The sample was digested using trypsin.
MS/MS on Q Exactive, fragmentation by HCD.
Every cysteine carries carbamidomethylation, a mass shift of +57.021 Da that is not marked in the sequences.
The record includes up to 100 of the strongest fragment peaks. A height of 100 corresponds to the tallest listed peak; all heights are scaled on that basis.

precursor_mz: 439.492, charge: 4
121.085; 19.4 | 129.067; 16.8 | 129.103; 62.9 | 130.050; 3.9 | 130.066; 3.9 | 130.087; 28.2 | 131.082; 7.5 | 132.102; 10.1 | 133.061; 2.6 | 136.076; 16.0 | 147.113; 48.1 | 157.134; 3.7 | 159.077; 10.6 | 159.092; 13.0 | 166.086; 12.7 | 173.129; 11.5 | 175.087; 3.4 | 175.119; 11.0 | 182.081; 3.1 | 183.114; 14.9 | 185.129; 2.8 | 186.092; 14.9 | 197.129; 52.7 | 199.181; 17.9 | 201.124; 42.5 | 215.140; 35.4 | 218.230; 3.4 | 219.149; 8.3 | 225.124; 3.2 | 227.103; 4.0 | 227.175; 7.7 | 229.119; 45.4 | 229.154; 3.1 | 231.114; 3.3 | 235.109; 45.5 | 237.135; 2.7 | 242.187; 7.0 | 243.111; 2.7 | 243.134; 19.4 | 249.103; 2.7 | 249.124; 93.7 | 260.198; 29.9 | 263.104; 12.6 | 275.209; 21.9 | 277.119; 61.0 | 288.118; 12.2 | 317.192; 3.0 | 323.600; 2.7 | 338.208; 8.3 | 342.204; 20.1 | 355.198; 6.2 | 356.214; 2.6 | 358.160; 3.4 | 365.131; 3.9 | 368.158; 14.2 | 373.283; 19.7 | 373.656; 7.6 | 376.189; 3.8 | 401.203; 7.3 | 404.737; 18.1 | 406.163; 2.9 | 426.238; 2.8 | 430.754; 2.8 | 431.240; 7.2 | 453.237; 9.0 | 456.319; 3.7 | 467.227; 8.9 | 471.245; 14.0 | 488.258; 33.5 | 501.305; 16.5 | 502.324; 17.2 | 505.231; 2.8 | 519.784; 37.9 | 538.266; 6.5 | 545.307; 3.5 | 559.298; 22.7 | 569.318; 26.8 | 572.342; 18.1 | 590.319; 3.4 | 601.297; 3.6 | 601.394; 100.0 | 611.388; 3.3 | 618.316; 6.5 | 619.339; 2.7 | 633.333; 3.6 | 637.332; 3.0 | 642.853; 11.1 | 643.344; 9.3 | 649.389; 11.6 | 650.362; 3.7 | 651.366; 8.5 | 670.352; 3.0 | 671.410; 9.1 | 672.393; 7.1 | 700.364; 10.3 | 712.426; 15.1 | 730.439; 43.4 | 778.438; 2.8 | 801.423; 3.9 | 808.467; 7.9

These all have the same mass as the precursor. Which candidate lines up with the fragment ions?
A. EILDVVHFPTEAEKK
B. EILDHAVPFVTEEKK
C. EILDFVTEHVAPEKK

EILDFVTEHVAPEKK, choice C. How many b and y ions match? 7 for A, 7 for B and 15 for C.

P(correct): 0.99
Identified fragments: 147.113 [y1] | 275.209 [y2] | 501.305 [y4] | 572.342 [y5] | 671.410 [y6] | 808.467 [y7] | 404.737 [y7^2] | 519.784 [y9^2] | 569.318 [y10^2] | 642.853 [y11^2] | 700.364 [y12^2] | 243.134 [b2] | 356.214 [b3] | 471.245 [b4] | 618.316 [b5] | 129.103 [y1-18] | 130.087 [y1-17] | 225.124 [b2-18] | 338.208 [b3-18] | 453.237 [b4-18] | 215.140 [a2] | 590.319 [a5] | 342.204 [internal ILD] | 355.198 [internal PEK] | 368.158 [internal TEH] | 376.189 [internal LDF] | 426.238 [internal APEK] | 467.227 [internal VTEH]